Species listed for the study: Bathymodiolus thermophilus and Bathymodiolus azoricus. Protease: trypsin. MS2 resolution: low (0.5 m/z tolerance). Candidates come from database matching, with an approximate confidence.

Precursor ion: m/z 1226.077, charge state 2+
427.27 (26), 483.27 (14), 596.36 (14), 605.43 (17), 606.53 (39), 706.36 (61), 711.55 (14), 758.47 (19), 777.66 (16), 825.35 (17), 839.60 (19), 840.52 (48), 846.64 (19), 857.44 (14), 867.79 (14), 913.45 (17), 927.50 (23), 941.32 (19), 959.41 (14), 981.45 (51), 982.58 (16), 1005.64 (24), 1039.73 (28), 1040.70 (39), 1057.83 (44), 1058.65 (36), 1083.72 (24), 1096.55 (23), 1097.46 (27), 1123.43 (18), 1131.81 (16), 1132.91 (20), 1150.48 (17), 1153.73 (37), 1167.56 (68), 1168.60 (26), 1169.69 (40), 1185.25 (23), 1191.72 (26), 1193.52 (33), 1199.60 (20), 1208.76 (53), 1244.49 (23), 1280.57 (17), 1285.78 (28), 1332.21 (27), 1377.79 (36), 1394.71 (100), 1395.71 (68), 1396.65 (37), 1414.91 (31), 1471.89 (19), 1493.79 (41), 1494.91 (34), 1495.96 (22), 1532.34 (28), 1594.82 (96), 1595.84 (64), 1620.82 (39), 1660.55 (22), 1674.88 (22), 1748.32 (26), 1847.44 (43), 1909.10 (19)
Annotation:
605.43 y6
706.36 y7
981.45 y10
1096.55 y11
1167.56 y12
1280.57 y13
1394.71 y14
1493.79 y15
1594.82 y16
1909.10 y19
857.44 b8
1674.88 b16
1150.48 y12-NH3
839.60 b8-H2O
840.52 b8-NH3
982.58 y10 iso1
1168.60 y12 iso1
1395.71 y14 iso1
1494.91 y15 iso1
1595.84 y16 iso1
ID: DALENSNITVNIADGM(ox)ATGQTSGR
Estimated probability: 0.99
PTMs: oxidation on M16
Chemical formula: C97H163N31O41S
Theoretical neutral mass: 2450.1343 Da
Matched intensity: 42%
Backbone bonds with an ion: 11 of 23
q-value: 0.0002
Measured neutral mass: 2450.139 Da